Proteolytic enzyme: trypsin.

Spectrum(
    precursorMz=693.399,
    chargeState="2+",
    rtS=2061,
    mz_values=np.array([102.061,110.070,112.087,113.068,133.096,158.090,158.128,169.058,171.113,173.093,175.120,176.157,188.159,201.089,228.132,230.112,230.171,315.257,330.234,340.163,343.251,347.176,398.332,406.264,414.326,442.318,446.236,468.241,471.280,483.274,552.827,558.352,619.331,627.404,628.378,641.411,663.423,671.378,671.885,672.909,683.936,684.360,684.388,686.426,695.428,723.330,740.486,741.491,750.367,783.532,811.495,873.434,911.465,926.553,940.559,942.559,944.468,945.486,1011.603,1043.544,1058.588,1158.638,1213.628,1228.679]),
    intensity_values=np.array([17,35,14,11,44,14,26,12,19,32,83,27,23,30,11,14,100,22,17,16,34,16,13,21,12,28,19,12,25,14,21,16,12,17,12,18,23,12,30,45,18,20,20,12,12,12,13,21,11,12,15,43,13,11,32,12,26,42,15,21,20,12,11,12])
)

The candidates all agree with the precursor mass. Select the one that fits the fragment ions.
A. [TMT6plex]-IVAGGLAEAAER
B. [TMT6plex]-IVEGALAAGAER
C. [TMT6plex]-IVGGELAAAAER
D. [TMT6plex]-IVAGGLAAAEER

A
b and y ion matches: 11 for A, 7 for B, 8 for C and 8 for D.

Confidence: 0.99
Matched peaks: y1 175.120, y4 446.236, y9 873.434, y10 944.468, y11 1043.544, b1 343.251, b2 442.318, b5 627.404, b6 740.486, b8 940.559, b9 1011.603, y1-17 158.090, a1 315.257, a2 414.326, p-18^2 684.388, VAG internal 228.132, imm. R-17 112.087, tag ion 230.171